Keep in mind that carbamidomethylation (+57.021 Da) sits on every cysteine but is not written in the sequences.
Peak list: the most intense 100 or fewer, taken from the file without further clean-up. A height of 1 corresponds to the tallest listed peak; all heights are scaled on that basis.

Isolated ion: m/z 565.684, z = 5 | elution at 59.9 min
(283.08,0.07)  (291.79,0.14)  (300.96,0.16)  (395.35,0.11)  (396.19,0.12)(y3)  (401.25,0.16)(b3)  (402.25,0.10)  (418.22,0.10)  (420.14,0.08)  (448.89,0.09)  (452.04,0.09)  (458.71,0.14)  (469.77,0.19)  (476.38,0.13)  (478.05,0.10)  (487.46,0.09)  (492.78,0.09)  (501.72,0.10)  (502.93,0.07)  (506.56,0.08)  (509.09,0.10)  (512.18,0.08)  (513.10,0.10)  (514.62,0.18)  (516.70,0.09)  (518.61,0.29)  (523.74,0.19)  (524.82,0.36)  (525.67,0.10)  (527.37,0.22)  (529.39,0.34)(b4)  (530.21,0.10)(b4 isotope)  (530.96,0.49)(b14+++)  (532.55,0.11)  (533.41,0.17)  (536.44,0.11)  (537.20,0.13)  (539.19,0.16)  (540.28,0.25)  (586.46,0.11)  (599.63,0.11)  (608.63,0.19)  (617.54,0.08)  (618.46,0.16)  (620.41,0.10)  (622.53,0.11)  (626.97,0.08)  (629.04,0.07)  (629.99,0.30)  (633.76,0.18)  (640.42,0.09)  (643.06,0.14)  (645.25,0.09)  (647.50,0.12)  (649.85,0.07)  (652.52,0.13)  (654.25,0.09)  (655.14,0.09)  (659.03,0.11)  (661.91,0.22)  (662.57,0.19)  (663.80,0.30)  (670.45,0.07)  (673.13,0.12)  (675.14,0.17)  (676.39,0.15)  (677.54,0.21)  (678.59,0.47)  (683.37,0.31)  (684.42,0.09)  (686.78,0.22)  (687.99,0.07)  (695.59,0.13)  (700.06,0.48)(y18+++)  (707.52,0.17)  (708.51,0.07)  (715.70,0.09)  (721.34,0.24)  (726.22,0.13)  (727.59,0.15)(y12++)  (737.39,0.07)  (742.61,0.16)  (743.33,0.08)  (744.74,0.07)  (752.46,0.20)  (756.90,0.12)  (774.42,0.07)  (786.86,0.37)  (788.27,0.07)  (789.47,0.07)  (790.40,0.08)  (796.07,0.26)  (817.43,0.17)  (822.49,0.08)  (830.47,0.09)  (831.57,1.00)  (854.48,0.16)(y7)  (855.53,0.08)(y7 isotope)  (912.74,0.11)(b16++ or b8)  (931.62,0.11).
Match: RIMKAQALRDTSMSAYM(ox)SSRKTFE
Assignment confidence: good, 90%
Could also be: RIMKAQALRDTSM(ox)SAYMSSRKTFE (speculative, 10%)
The site of the modification is ambiguous.
PTMs: oxidation on M17
Formula: C118H198N36O38S3
Monoisotopic mass: 2823.3830 Da
Explained intensity: 14%
Bonds covered: 7 of 23
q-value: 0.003
Source protein: Heat shock protein 90 homolog (swo1, P41887)
Residues: 587-610
Observed mass: 2823.384 Da

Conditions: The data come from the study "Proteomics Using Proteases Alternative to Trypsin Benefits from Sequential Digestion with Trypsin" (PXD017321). This one is from Schizosaccharomyces pombe OY26. Experimental condition: strain: oy26; material: whole cell lysate; extract: in-gel digest with GluC. Protein cleavage by Glu-C. Instrument: LTQ Orbitrap Elite; fragmentation: CID. Fragments were measured at unit resolution, so match them within 0.5 m/z.